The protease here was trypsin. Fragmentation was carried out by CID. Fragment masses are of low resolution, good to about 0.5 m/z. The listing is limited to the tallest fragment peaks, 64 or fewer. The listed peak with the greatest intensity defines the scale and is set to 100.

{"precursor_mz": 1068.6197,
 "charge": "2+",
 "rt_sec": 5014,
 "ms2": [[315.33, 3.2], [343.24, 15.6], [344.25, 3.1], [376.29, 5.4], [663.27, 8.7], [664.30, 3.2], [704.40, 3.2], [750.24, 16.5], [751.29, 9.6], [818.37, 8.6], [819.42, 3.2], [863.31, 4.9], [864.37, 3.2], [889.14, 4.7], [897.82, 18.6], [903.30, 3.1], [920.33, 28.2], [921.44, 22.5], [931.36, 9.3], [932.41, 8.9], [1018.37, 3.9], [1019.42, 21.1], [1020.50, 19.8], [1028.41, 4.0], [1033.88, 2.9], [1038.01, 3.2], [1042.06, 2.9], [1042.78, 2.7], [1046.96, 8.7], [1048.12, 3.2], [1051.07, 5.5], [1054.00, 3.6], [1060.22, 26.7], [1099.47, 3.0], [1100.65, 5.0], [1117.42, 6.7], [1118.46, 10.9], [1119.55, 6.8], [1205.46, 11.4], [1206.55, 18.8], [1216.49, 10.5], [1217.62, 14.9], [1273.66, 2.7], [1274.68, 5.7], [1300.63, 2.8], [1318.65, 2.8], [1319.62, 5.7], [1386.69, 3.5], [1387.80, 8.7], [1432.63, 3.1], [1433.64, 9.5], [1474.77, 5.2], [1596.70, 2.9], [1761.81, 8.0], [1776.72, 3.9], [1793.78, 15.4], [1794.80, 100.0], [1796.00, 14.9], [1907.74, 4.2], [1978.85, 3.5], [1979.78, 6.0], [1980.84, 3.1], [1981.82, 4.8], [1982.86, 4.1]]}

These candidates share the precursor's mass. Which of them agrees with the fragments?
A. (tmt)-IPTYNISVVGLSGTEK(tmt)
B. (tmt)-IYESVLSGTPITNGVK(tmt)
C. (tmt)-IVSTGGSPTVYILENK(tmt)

A

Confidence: near certain, 99%
Matched peaks: 376.29 = y1 | 663.27 = y4 | 750.24 = y5 | 863.31 = y6 | 920.33 = y7 | 1019.42 = y8 | 1118.46 = y9 | 1205.46 = y10 | 1318.65 = y11 | 1432.63 = y12 | 1793.78 = y15 | 897.82 = y15++ | 343.24 = b1 | 704.40 = b4 | 818.37 = b5 | 931.36 = b6 | 1018.37 = b7 | 1117.42 = b8 | 1216.49 = b9 | 1273.66 = b10 | 1386.69 = b11 | 1300.63 = y11-H2O | 1776.72 = y15-NH3 | 1099.47 = b8-H2O | 1060.22 = precursor-NH3++ | 664.30 = y4 13C | 751.29 = y5 13C | 819.42 = b5 13C | 864.37 = y6 13C | 1119.55 = y9 13C